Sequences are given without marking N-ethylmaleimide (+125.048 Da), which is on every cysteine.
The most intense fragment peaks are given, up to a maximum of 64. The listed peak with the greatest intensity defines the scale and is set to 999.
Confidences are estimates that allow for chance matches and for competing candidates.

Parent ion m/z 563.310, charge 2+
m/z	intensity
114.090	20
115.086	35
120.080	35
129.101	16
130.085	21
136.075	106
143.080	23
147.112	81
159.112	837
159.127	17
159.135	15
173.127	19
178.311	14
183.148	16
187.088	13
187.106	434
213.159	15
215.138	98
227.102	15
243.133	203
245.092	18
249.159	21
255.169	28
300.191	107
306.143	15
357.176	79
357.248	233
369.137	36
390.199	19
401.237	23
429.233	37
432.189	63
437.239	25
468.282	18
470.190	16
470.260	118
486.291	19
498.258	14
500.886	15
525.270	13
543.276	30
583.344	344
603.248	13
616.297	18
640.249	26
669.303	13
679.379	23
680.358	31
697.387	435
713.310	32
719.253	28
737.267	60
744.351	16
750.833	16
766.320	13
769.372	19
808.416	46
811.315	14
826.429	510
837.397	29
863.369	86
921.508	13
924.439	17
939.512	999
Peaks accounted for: 147.112 -> y1, 357.248 -> y3, 486.291 -> y4, 583.344 -> y5, 697.387 -> y6, 826.429 -> y7, 939.512 -> y8, 470.260 -> y8++, 187.106 -> b2, 300.191 -> b3, 429.233 -> b4, 543.276 -> b5, 769.372 -> b7, 129.101 -> y1-H2O, 130.085 -> y1-NH3, 468.282 -> y4-H2O, 679.379 -> y6-H2O, 680.358 -> y6-NH3, 808.416 -> y7-H2O, 921.508 -> y8-H2O, 525.270 -> b5-H2O, 159.112 -> a2, 401.237 -> a4, 213.159 -> internal-VL, 215.138 -> internal-LE-CO, 227.102 -> internal-PE, 243.133 -> internal-LE, 357.176 -> internal-LEN, 437.239 -> internal-PEPI, 470.190 -> internal-ENPE
Top candidate: SVLENPEPIK
Certainty: 99%
Other candidates: none
Calculated mass: 1124.6077 Da
Intensity explained: 84%
Cleavages seen: 7 of 9
Neutral mass: 1124.605 Da

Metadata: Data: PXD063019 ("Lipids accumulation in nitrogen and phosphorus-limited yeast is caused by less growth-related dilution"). Species listed for the study: Yarrowia lipolytica and Rhodotorula toruloides. The sample: strain: IFO0880; material: cells; method: label-free data-dependent acquisition, Orbitrap Fusion Lumos. Proteolysis: trypsin. The data were collected using HCD fragmentation.